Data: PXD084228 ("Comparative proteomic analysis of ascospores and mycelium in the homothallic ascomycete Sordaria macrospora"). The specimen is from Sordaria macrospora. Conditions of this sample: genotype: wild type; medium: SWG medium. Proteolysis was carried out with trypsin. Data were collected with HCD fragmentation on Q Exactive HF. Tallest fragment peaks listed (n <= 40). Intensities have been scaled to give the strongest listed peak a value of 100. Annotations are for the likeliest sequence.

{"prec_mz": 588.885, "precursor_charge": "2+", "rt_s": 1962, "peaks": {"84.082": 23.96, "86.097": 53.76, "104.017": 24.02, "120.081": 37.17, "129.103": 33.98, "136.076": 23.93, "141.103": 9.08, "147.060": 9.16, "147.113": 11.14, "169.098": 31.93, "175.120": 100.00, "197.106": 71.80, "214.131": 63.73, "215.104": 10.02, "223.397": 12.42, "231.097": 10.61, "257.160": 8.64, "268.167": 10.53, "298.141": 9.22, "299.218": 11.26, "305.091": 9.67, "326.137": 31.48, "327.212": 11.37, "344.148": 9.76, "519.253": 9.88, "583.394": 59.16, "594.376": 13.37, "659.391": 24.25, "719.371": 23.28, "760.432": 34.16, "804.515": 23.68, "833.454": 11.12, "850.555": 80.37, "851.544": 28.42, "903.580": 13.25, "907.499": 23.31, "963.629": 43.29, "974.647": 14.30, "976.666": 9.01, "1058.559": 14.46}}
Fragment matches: 175.120 -> y1 | 850.555 -> y8 | 197.106 -> b2-NH3 | 214.131 -> b2 | 583.394 -> y5 | 86.097 -> immonium L/I | 169.098 -> int(PA) | 804.515 -> b8 | 594.376 -> b6 | 903.580 -> b9 | 327.212 -> b3 | 299.218 -> a3 | 268.167 -> int(PAV) | 141.103 -> int(PA-CO) | 257.160 -> y2-NH3
What it could be:
1) GRLPAVPIVVR (almost certain, 99%)
Intensity explained: 53%
Bonds covered: 6 of 10
Observed mass: 1175.755 Da
Order not fixed by the main ion series: G1-R2, P4-V6, P7-I8